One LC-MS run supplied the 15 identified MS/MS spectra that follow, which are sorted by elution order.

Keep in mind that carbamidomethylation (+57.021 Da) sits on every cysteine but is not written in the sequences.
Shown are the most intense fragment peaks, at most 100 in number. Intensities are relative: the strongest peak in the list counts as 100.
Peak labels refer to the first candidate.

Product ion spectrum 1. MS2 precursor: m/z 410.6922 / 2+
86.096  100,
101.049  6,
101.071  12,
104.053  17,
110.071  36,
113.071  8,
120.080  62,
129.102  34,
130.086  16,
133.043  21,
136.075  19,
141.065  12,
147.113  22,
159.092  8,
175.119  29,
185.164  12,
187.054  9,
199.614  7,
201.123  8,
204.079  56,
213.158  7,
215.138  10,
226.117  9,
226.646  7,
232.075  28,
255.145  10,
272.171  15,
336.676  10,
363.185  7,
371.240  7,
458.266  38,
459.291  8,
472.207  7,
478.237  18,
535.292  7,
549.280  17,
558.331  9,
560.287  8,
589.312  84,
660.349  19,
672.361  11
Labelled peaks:
y1: 175.12
y2: 272.17
y3: 371.24
y5: 589.31
y6: 660.35
b2: 232.08
y2-NH3: 255.15
a1: 133.04
a2: 204.08
immonium M: 104.05
Best match: CAMSVPR
Match confidence: confident
Theoretical neutral mass: 819.3731 Da
Intensity explained: 34%
Cleavages seen: 5 of 6
Precursor neutral mass: 819.370 Da

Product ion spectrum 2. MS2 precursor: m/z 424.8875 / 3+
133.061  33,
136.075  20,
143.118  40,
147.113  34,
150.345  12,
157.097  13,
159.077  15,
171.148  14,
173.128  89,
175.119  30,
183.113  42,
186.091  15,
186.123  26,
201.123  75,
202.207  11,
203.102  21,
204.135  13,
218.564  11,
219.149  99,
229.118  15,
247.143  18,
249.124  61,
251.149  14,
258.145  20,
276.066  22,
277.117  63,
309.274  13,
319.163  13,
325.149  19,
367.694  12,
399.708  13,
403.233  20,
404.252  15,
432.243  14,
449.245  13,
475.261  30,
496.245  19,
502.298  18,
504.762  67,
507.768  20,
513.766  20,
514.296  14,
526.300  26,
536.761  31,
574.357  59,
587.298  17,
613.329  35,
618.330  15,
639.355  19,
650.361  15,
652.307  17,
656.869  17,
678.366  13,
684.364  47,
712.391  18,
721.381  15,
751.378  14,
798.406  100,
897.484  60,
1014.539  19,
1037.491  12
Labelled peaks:
y1: 147.11
y4: 526.30
y5: 613.33
y6: 684.36
y7: 798.41
y7++: 399.71
y8: 897.48
y8++: 449.25
y9++: 513.77
y10++: 587.30
b2: 247.14
b4: 475.26
y2-H2O: 258.15
y9-H2O++: 504.76
a2: 219.15
Best match: VFEVNASHLEK
Match confidence: confident
Theoretical neutral mass: 1271.6510 Da
Intensity explained: 35%
Cleavages seen: 8 of 10
Precursor neutral mass: 1271.641 Da

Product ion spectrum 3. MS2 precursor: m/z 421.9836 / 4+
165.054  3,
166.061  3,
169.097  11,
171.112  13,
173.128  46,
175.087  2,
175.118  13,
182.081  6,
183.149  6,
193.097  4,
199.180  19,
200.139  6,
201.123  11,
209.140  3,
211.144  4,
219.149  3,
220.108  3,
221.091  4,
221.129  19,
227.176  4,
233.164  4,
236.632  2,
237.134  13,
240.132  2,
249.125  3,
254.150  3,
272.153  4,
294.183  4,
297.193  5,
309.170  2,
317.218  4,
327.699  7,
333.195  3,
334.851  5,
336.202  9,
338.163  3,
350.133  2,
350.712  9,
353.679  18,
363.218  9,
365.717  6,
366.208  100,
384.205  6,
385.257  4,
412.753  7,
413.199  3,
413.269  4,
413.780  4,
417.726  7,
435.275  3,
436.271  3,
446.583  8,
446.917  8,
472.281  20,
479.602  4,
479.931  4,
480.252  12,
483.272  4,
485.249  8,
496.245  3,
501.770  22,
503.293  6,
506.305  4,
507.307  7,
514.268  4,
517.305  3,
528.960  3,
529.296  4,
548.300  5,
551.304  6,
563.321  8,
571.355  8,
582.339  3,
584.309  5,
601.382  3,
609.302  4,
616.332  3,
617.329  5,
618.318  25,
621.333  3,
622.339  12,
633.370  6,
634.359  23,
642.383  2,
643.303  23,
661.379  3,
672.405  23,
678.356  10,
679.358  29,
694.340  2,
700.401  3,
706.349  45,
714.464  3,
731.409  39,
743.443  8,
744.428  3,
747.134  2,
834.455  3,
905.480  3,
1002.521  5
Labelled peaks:
y1: 175.12
y4: 480.25
y5: 609.30
y6: 706.35
y6++: 353.68
y7: 834.46
y7++: 417.73
y8: 905.48
y9: 1002.52
y9++: 501.77
y9+++: 334.85
y10++: 551.30
y12+++: 446.58
y13+++: 479.60
b2: 249.13
b4: 485.25
b5: 584.31
b6-H2O++: 333.20
a2: 221.13
internal-PAK: 297.19
internal-VHV: 336.20
internal-FVH: 384.21
internal-FVHV: 483.27
y12+++ 13C: 446.92
Best match: TFVHVVPAKPEGTFR
Match confidence: confident
Theoretical neutral mass: 1683.9097 Da
Intensity explained: 25%
Cleavages seen: 11 of 14
Precursor neutral mass: 1683.905 Da
Probable co-eluting peptide: IPAMTIAK, charge 2, m/z 422.75; its peaks: b2 211.14, b5 514.27, y5 563.32, y6 634.36, y7 731.41

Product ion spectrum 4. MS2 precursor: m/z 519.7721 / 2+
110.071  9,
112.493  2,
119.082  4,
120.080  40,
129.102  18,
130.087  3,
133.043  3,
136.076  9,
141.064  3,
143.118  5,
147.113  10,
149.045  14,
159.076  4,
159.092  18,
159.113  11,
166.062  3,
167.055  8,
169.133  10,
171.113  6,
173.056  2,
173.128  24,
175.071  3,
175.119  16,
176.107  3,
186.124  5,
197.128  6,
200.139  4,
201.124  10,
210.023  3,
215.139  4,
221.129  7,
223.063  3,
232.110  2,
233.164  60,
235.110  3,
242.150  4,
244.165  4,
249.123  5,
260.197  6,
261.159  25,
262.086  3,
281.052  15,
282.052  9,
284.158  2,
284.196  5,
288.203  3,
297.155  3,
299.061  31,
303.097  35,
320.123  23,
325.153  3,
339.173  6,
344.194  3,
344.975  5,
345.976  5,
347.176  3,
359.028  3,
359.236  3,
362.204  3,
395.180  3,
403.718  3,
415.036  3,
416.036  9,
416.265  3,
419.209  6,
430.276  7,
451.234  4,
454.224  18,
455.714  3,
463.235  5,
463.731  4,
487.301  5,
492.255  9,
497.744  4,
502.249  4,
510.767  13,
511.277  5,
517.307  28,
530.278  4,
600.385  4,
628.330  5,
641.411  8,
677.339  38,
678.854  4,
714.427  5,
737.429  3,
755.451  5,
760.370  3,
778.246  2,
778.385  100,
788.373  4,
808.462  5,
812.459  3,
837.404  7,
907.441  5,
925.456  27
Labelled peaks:
y1: 175.12
y2: 288.20
y3: 359.24
y4: 430.28
y5: 517.31
y6: 677.34
y6++: 339.17
y7: 778.39
y8: 925.46
y8++: 463.24
b2: 261.16
b3: 362.20
y7-H2O: 760.37
y8-H2O: 907.44
y8-H2O++: 454.22
b3-H2O: 344.19
a2: 233.16
precursor-H2O++: 510.77
internal-SA-H2O: 141.06
internal-SA: 159.08
internal-FT-CO: 221.13
internal-FT: 249.12
internal-TC: 262.09
immonium F: 120.08
immonium C(cam): 133.04
Best match: IFTCSAALR
Match confidence: confident
Theoretical neutral mass: 1037.5328 Da
Intensity explained: 47%
Cleavages seen: 8 of 8
Precursor neutral mass: 1037.530 Da

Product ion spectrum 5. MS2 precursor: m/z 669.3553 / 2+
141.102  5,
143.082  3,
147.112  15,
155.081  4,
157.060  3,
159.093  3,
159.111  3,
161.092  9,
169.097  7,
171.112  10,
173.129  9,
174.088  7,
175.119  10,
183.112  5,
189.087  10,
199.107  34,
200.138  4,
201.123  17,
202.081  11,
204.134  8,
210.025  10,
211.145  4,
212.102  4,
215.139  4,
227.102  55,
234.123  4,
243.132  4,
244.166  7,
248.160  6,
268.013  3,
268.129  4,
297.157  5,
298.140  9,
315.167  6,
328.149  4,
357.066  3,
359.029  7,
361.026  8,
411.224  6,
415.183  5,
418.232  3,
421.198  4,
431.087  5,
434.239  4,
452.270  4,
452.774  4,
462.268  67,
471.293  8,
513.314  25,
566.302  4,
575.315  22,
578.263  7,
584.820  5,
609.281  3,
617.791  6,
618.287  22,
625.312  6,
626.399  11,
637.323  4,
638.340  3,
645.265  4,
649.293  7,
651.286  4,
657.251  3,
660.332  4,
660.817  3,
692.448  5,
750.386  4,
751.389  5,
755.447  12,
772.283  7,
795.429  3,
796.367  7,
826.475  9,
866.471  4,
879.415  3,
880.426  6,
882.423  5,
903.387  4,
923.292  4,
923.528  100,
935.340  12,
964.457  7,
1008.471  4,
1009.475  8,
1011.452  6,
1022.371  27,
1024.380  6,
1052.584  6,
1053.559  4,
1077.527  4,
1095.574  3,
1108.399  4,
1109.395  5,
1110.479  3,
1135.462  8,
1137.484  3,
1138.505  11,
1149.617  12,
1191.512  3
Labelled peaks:
y1: 175.12
y5: 513.31
y6: 626.40
y7: 755.45
y8: 826.48
y9: 923.53
y9++: 462.27
y10: 1052.58
y11: 1149.62
y11++: 575.32
b2: 189.09
b4: 415.18
b3-H2O: 268.13
a2: 161.09
internal-EPA: 298.14
internal-PAEL: 411.22
internal-PEPAEL: 637.32
Best match: TSPEPAELPAAVR
Match confidence: confident
Theoretical neutral mass: 1336.6987 Da
Intensity explained: 36%
Cleavages seen: 8 of 12
Precursor neutral mass: 1336.696 Da

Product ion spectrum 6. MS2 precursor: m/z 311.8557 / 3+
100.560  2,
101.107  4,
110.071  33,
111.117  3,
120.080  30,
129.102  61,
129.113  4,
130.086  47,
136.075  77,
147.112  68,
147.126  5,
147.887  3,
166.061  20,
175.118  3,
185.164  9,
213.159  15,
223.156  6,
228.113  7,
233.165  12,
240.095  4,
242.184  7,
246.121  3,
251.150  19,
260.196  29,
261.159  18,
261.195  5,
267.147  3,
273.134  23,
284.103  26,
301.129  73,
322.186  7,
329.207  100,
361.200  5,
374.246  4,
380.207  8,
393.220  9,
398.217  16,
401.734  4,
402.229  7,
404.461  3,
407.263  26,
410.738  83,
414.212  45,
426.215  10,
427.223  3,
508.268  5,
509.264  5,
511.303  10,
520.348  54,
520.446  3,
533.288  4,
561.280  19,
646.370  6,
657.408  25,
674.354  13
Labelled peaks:
y1: 147.11
y2: 260.20
y3: 407.26
y4: 520.35
y5: 657.41
y5++: 329.21
y6++: 410.74
b3: 414.21
y1-H2O: 129.10
y1-NH3: 130.09
y2-H2O: 242.18
y6-NH3++: 402.23
internal-HL-CO: 223.16
internal-LF-CO: 233.17
internal-HL: 251.15
internal-LF: 261.16
internal-YH-CO: 273.13
internal-YH: 301.13
internal-LFL: 374.25
internal-HLF: 398.22
internal-HLFL: 511.30
internal-YHLF: 561.28
immonium K: 101.11
immonium H: 110.07
immonium F: 120.08
immonium Y: 136.08
Best match: LYHLFLK
Match confidence: confident
Theoretical neutral mass: 932.5484 Da
Intensity explained: 82%
Cleavages seen: 6 of 6
Precursor neutral mass: 932.545 Da

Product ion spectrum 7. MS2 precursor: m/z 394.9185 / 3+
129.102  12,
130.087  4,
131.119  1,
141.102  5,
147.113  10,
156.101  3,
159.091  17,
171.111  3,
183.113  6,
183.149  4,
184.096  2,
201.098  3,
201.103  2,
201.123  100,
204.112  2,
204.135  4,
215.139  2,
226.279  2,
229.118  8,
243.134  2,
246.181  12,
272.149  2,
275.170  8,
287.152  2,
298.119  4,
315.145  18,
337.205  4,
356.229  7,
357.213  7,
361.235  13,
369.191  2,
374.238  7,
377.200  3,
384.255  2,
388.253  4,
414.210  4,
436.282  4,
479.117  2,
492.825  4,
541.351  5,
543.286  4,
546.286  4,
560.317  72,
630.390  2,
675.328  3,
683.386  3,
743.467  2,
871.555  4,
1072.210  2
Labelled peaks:
y1: 147.11
y2: 204.14
y3: 275.17
y4: 388.25
y6: 630.39
y7: 743.47
y8: 871.56
y8++: 436.28
y9++: 492.83
y10++: 541.35
y10+++: 361.24
y1-H2O: 129.10
y1-NH3: 130.09
a2: 171.11
Best match: TPIKLELIAGK
Match confidence: probable
Theoretical neutral mass: 1181.7384 Da
Intensity explained: 20%
Cleavages seen: 9 of 10
Precursor neutral mass: 1181.734 Da

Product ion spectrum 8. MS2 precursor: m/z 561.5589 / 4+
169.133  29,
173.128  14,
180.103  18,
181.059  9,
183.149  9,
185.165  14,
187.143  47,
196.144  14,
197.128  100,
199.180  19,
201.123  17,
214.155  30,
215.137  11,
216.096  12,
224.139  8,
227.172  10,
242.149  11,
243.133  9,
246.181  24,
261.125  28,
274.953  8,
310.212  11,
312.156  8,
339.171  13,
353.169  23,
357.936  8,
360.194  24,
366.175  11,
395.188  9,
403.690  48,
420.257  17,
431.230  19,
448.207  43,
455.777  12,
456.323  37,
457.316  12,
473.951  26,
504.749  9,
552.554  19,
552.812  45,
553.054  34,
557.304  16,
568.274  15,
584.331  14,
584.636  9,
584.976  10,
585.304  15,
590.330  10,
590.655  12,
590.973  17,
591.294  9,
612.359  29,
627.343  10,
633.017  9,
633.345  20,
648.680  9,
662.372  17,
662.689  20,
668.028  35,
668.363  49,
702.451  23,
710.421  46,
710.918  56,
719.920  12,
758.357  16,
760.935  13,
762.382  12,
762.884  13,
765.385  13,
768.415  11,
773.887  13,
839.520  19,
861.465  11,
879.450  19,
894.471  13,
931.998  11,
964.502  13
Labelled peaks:
y2: 246.18
y4: 456.32
y6: 702.45
y7: 839.52
y7++: 420.26
y8++: 455.78
y11++: 612.36
y13++: 710.42
y13+++: 473.95
y14++: 760.94
y18+++: 668.03
b2: 242.15
b2-H2O: 224.14
b3-NH3: 312.16
b5-H2O: 568.27
b6-H2O++: 353.17
b7-H2O++: 403.69
b14-H2O++: 762.38
b14-NH3++: 762.88
a2: 214.16
precursor-NH3++++: 557.30
internal-VPL: 310.21
y18+++ 13C: 668.36
y13++ 13C: 710.92
Best match: QISQEHTPVALEAHFVPLVK
Match confidence: probable
Theoretical neutral mass: 2242.2110 Da
Intensity explained: 38%
Cleavages seen: 9 of 19
Precursor neutral mass: 2242.206 Da

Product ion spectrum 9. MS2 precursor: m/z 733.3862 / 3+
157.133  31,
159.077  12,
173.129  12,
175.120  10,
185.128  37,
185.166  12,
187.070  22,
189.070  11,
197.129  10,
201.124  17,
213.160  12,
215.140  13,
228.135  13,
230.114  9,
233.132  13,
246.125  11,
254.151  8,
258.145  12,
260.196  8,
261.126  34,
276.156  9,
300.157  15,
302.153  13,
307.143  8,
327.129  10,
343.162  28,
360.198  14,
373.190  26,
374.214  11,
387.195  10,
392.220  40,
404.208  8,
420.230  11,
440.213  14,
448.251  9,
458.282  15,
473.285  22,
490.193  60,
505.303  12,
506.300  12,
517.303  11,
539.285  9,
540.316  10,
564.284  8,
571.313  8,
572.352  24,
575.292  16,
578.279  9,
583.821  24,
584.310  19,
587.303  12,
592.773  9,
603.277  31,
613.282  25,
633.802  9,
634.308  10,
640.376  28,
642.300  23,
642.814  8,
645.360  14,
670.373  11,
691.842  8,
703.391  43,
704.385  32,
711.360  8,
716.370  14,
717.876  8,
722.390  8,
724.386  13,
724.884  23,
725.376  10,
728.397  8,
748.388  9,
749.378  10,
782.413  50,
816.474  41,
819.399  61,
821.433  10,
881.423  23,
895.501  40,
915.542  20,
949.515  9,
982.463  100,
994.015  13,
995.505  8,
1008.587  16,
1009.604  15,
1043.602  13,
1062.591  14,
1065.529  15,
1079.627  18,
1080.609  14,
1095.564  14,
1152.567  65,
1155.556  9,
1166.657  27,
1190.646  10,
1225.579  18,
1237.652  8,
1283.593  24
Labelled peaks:
y1: 175.12
y4: 360.20
y5: 473.29
y6: 572.35
y7: 703.39
y8: 816.47
y9: 915.54
y9++: 458.28
y10: 1043.60
b2: 197.13
b10: 1155.56
b10++: 578.28
b11: 1283.59
b11++: 642.30
b12++: 691.84
b13++: 748.39
y13-H2O++: 670.37
b11-NH3++: 633.80
b11-NH3++ 13C: 634.31
Best match: VPEEEKETNVQVLMVLGAGR
Match confidence: probable
Theoretical neutral mass: 2197.1413 Da
Intensity explained: 18%
Cleavages seen: 9 of 19
Precursor neutral mass: 2197.137 Da

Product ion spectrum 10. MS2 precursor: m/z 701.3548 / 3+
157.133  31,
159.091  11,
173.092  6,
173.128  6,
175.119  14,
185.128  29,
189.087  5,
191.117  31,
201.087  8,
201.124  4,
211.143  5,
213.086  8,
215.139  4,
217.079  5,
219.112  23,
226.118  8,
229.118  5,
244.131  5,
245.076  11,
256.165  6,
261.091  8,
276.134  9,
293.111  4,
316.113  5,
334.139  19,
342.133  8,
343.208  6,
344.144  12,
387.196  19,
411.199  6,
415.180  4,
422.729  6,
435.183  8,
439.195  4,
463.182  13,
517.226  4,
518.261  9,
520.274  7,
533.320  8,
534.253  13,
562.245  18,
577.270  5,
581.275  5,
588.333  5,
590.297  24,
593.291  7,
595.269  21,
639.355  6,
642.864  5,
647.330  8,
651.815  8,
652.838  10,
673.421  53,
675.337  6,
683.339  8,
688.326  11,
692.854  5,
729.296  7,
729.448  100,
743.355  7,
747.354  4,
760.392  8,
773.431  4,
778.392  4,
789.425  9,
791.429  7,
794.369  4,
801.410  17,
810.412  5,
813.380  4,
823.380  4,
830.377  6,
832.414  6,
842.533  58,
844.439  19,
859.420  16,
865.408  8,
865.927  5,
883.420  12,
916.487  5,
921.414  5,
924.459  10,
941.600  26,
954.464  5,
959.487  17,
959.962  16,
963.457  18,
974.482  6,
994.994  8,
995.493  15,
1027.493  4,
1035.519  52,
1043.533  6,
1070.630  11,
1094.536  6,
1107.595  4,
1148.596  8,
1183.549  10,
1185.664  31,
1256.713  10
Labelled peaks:
y6: 810.41
y8: 1035.52
y8++: 518.26
y9: 1148.60
y13++: 859.42
y15++: 959.49
y16++: 994.99
b2: 185.13
b3: 256.17
b8: 954.46
a2: 157.13
immonium W: 159.09
y16++ 13C: 995.49
Best match: IAAEYYDKLPQYNSWIK
Match confidence: probable
Theoretical neutral mass: 2101.0520 Da
Intensity explained: 18%
Cleavages seen: 7 of 16
Precursor neutral mass: 2101.043 Da
Probable co-eluting peptide: AFGYMEIPCVSK, charge 2, m/z 701.32; its peaks: b2 219.11, b3 276.13, b4 439.20, y5 590.30, y8 963.46, y10 1183.55

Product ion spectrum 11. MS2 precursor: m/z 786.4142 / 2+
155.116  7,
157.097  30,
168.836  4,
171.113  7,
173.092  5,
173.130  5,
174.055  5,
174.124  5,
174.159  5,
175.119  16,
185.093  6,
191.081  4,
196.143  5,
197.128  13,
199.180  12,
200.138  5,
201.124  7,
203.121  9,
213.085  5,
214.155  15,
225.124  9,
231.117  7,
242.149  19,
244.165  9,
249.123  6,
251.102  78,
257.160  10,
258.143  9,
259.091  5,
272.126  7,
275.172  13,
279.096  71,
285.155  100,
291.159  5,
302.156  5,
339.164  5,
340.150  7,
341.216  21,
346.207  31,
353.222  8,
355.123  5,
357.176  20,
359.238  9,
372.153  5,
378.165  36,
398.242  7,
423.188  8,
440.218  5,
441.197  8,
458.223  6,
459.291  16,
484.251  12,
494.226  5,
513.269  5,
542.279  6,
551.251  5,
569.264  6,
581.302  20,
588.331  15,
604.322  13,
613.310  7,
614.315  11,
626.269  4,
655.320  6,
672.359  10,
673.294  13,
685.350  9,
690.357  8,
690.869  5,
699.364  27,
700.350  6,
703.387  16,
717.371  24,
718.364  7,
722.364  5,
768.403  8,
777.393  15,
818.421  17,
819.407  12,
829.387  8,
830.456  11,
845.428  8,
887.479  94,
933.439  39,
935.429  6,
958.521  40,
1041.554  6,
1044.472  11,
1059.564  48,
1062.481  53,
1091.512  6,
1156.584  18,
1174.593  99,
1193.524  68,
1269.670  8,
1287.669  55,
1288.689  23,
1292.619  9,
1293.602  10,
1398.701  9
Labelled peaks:
y2: 275.17
y3: 346.21
y4: 459.29
y5: 588.33
y6: 717.37
y7: 830.46
y8: 887.48
y9: 958.52
y10: 1059.56
y11: 1174.59
y12: 1287.67
b2: 157.10
b3: 285.16
b4: 398.24
b5: 513.27
b6: 614.32
b7: 685.35
y2-NH3: 258.14
y6-H2O: 699.36
y6-NH3: 700.35
y10-H2O: 1041.55
y11-H2O: 1156.58
y12-H2O: 1269.67
y13-NH3: 1398.70
a3: 257.16
internal-GL: 171.11
internal-TA: 173.09
internal-QL-CO: 214.16
internal-QL: 242.15
internal-EE: 259.09
internal-VQL: 341.22
internal-QLD: 357.18
internal-QLDT: 458.22
Best match: GVQLDTAGLEELAQK
Match confidence: confident
Theoretical neutral mass: 1570.8203 Da
Intensity explained: 49%
Cleavages seen: 12 of 14
Precursor neutral mass: 1570.814 Da

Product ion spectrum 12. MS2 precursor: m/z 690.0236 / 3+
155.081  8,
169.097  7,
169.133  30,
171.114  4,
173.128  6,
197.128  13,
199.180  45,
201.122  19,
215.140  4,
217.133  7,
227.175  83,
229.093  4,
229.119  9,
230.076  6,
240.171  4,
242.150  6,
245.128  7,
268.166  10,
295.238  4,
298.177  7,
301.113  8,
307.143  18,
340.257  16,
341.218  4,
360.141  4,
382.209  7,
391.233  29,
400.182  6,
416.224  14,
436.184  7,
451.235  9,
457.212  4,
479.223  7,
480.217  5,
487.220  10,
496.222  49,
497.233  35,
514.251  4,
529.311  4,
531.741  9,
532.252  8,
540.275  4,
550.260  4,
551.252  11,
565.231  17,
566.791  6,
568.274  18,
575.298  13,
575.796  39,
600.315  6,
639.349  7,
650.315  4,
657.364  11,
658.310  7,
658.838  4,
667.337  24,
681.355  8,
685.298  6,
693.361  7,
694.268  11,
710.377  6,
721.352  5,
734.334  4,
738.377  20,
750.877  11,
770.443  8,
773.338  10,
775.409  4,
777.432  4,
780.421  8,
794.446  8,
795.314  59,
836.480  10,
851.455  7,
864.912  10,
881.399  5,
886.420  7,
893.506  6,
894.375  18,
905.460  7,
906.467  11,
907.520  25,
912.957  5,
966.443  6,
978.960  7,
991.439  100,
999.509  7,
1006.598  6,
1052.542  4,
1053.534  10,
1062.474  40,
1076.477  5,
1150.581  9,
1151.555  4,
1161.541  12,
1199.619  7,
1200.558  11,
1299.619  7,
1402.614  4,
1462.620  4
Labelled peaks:
y2: 307.14
y3: 436.18
y4: 565.23
y5: 694.27
y6: 795.31
y7: 894.38
y8: 991.44
y8++: 496.22
y9: 1062.47
y9++: 531.74
y10: 1161.54
y16++: 864.91
b2: 227.18
b3: 340.26
b8: 836.48
b9: 907.52
b10: 1006.60
y8-H2O++: 487.22
a2: 199.18
internal-PG: 155.08
internal-AP: 169.10
internal-PV-CO: 169.13
internal-GI: 171.11
internal-VT-CO: 173.13
internal-PV: 197.13
internal-VT: 201.12
internal-ND: 230.08
internal-AVA: 242.15
internal-IPG: 268.17
internal-PVT: 298.18
internal-NDA: 301.11
internal-TEE: 360.14
internal-PGIN: 382.21
internal-GIND: 400.18
internal-PGIND: 497.23
internal-PGINDA: 568.27
internal-PVTEEE: 685.30
Best match: ILIPGINDAVAPVTEEECK
Match confidence: confident
Theoretical neutral mass: 2067.0558 Da
Intensity explained: 60%
Cleavages seen: 12 of 18
Precursor neutral mass: 2067.049 Da
Probable co-eluting peptide: LDNNLDSVSLLIDHVCSR, charge 3, m/z 690.68; its peaks: b2 229.12, y5 658.31, y6 773.34, y7 886.42, y10 1199.62

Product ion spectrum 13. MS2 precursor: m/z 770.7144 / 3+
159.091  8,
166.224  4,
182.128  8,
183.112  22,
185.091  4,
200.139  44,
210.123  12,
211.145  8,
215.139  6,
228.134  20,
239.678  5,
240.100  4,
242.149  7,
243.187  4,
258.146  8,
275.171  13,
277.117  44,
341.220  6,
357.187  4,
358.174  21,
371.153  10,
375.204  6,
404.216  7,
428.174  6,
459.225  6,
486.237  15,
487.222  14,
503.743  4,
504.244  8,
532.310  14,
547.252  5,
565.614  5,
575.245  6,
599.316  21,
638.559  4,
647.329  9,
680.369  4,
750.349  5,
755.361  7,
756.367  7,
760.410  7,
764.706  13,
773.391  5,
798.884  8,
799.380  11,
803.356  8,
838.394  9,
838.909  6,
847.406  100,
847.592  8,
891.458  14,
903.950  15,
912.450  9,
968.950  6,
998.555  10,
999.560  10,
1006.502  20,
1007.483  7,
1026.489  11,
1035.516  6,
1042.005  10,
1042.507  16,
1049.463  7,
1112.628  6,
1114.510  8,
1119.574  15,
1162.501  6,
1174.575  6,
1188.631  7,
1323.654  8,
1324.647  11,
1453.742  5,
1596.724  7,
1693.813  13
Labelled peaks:
y2: 275.17
y3: 404.22
y4: 532.31
y5: 647.33
y6: 760.41
y7: 891.46
y8: 1006.50
y8++: 503.74
y9: 1119.57
y11: 1323.65
y13++: 755.36
y14++: 798.88
y15: 1693.81
y15++: 847.41
y16++: 903.95
y18++: 1042.01
b2: 228.13
b3: 375.20
b4: 504.24
y2-NH3: 258.15
y15-H2O++: 838.39
y15-NH3++: 838.91
b2-H2O: 210.12
b3-H2O: 357.19
b3-NH3: 358.17
b4-H2O: 486.24
b4-NH3: 487.22
b5-H2O: 599.32
b10-H2O: 1026.49
a2: 200.14
precursor-H2O+++: 764.71
internal-PS: 185.09
internal-IP: 211.15
internal-FE: 277.12
internal-PSGE: 371.15
internal-PSGEG: 428.17
internal-PSGEGF: 575.25
y14++ 13C: 799.38
y18++ 13C: 1042.51
y11 13C: 1324.65
Best match: QVFEIPSGEGFLDMIDKEQK
Match confidence: confident
Theoretical neutral mass: 2309.1249 Da
Intensity explained: 72%
Cleavages seen: 15 of 19
Precursor neutral mass: 2309.121 Da

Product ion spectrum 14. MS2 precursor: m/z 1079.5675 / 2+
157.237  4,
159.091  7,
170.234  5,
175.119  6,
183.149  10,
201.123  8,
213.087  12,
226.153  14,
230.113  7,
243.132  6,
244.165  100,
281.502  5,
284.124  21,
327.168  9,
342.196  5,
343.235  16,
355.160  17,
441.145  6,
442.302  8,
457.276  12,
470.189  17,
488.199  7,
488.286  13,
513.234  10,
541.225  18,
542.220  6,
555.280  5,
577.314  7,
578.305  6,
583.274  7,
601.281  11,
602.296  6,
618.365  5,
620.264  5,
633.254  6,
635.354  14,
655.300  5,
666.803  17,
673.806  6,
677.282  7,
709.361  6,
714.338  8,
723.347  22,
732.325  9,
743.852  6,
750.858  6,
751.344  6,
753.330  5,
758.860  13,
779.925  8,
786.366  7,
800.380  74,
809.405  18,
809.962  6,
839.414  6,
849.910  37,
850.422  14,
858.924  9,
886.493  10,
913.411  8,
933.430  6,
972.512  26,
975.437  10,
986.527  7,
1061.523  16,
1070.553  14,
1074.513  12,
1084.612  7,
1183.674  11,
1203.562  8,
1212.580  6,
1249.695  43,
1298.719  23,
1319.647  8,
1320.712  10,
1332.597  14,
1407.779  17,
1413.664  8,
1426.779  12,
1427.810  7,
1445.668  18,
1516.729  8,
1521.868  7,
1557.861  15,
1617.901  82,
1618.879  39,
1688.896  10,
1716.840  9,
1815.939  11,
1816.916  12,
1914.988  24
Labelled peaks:
y2: 244.17
y3: 343.24
y4: 442.30
y10: 1084.61
y11: 1183.67
y12: 1298.72
y14: 1557.86
y16++: 886.49
y18++: 972.51
b5: 488.20
b6: 601.28
b7: 732.33
b9: 975.44
b10: 1074.51
b11: 1203.56
b12: 1332.60
b12++: 666.80
b13: 1445.67
b13++: 723.35
b14: 1516.73
b14++: 758.86
b16: 1716.84
b16++: 858.92
b17: 1815.94
b18: 1914.99
y2-H2O: 226.15
b5-H2O: 470.19
b6-H2O: 583.27
b13-H2O++: 714.34
b15-H2O++: 800.38
b16-H2O++: 849.91
b16-NH3++: 850.42
precursor-H2O++: 1070.55
internal-TV: 201.12
internal-EI: 243.13
Best match: VDGDTIMKDVEEIATVVVPK
Match confidence: confident
Theoretical neutral mass: 2157.1239 Da
Intensity explained: 50%
Cleavages seen: 15 of 19
Precursor neutral mass: 2157.120 Da

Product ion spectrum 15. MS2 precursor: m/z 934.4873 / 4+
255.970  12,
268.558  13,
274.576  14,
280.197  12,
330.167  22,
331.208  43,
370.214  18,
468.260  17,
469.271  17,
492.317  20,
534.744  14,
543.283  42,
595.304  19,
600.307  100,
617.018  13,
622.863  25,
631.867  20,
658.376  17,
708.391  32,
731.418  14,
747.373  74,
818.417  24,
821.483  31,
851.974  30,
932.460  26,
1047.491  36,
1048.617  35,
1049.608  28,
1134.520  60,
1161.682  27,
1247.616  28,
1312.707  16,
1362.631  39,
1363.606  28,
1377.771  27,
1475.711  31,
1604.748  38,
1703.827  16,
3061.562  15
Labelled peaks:
y3: 331.21
y5: 543.28
y6: 600.31
y7: 747.37
y8: 818.42
y9: 932.46
y10: 1047.49
y11: 1134.52
y12: 1247.62
y13: 1362.63
y14: 1475.71
y15: 1604.75
y16: 1703.83
b3: 330.17
b6: 595.30
b7: 708.39
b8: 821.48
b14: 1377.77
internal-PPALI: 492.32
Best match: SEIPPALISLGEGLITAGAQLVELDLSDNAFGPDGVR
Match confidence: confident
Theoretical neutral mass: 3733.9414 Da
Intensity explained: 65%
Cleavages seen: 18 of 36
Precursor neutral mass: 3733.920 Da

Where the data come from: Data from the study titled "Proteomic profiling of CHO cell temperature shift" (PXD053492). Source species: Cricetulus griseus. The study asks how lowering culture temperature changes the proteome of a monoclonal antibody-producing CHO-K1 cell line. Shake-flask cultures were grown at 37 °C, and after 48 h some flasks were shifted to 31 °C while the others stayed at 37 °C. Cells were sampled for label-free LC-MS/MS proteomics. Sample conditions: strain: CHO-K1 (monoclonal antibody producing); material: cells; medium: SFM-II; treatment: temperature shift to 31 °C. Digestion enzyme: trypsin. Measured on Orbitrap Eclipse (HCD).